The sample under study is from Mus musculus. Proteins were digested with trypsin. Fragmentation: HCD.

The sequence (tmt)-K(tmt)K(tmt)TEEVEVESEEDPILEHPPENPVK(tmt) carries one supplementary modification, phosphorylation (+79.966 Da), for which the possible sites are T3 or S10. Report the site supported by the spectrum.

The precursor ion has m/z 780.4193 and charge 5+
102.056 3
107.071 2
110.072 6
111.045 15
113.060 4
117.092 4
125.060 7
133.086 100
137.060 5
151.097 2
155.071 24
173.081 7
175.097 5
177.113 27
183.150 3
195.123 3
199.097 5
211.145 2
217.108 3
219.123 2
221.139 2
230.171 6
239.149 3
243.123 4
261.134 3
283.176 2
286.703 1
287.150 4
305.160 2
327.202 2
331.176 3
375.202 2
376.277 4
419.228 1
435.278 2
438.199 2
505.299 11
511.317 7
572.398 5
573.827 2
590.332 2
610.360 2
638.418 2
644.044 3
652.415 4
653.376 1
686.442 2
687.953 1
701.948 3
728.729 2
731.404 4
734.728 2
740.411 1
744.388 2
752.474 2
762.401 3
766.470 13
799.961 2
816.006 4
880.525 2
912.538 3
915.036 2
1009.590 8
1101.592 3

Ion(s) b7+++ at 511.317, b7++ at 766.470 and b8++ at 816.006: match for S10, no match for T3. The site of modification is S10; the peptide is (tmt)-K(tmt)K(tmt)TEEVEVES(ph)EEDPILEHPPENPVK(tmt).

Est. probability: 99%
Explained peaks: b7++ = 766.470, y7++ = 505.299, y7+ = 1009.590, b7+++ = 511.317, immonium H = 110.072, intact tag = 230.171, y3+ = 572.398, b8++ = 816.006, b5++ = 652.415, y1+ = 376.277, immonium E = 102.056, b13-H3PO4++ = 1101.592, y6+ = 912.538, b6++ = 701.948, y12++ = 799.961, b5+++ = 435.278, int(PILEH) = 590.332, b9++ = 880.525, int(PPEN) = 438.199, y8++ = 573.827, b10-H3PO4++ = 915.036, y4+ = 686.442, y3++ = 286.703